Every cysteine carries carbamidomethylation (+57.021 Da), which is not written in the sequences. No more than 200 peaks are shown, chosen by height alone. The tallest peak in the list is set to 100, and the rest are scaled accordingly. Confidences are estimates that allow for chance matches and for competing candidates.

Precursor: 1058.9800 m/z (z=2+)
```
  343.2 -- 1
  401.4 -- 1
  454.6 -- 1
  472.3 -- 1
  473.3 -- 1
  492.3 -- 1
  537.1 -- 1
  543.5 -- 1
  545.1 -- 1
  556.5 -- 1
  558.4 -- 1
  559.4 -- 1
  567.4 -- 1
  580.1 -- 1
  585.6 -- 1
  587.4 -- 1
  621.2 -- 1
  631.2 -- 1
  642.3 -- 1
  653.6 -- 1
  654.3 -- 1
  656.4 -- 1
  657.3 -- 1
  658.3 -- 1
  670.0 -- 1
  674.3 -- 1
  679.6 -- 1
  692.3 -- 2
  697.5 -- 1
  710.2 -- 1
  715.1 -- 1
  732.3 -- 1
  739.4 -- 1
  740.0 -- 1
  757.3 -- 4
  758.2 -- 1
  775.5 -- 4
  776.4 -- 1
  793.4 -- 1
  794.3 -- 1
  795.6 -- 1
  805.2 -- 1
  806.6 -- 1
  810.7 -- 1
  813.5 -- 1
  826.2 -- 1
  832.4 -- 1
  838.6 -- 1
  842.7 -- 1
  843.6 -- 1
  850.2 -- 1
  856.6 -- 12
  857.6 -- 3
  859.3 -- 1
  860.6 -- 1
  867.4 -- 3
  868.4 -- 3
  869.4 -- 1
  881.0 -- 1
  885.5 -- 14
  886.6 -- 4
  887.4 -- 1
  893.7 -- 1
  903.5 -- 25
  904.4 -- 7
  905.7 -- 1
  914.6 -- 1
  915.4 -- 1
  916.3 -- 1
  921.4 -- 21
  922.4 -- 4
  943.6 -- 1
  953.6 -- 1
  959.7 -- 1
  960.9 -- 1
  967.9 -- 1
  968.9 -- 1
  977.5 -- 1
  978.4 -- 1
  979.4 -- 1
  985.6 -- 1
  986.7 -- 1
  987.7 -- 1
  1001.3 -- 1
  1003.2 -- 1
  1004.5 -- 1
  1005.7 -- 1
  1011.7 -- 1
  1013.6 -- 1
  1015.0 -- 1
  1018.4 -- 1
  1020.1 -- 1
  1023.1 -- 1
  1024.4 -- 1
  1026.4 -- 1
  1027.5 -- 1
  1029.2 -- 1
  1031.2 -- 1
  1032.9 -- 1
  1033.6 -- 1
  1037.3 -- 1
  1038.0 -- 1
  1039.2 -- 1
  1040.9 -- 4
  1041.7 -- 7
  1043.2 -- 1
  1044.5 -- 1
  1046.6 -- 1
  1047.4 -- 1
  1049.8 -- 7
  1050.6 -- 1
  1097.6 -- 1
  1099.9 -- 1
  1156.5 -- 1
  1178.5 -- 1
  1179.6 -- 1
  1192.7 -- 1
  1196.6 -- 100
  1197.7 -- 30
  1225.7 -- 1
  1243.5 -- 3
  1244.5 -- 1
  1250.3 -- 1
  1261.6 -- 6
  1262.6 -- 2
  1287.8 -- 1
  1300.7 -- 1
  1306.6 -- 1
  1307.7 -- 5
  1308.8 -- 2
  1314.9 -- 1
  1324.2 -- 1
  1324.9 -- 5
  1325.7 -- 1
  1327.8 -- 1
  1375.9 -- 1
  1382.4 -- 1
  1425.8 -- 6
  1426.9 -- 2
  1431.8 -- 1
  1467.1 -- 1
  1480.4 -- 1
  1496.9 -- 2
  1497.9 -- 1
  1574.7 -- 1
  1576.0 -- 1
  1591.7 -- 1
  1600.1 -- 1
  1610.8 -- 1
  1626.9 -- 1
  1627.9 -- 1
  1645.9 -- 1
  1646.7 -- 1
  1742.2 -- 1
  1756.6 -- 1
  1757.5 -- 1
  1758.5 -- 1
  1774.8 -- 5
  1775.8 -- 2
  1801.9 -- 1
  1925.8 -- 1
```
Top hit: TSTSDEATQPNEPSEAEPVK
Probability: 0.90
Elemental formula: C86H137N23O39
Calculated monoisotopic mass: 2115.9444 Da
Mass error: +0.5 ppm
Explained intensity: 70%
Backbone bonds with an ion: 6 of 19
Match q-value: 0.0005
Protein's organism: Saccharomyces cerevisiae
Observed mass: 2115.945 Da
Labelled peaks: [(1196.6, "y11"), (1197.7, "y11+i"), (903.5, "b9-H2O"), (921.4, "b9"), (856.6, "y8"), (1261.6, "b12"), (1425.8, "y13"), (1307.7, "y12-NH3"), (1324.9, "y12"), (1774.8, "b17"), (775.5, "b8-H2O"), (922.4, "b9+i"), (1243.5, "b12-H2O"), (857.6, "y8+i"), (1496.9, "y14"), (1775.8, "b17+i"), (1308.8, "y12-NH3+i"), (1426.9, "y13+i"), (1262.6, "b12+i"), (1325.7, "y12+i"), (1497.9, "y14+i"), (776.4, "b8-H2O+i"), (1244.5, "b12-H2O+i")]

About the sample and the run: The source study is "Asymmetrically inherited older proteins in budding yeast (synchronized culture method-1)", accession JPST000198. Organism: Saccharomyces cerevisiae. The sample: material: mother cells; treatment: alpha-factor synchronization; time: one cell cycle after G1 release; fraction: fraction 2. Proteins were proteolysed with trypsin. Mass spectrometer used: LTQ Orbitrap. Fragment m/z values are accurate only to about 0.5.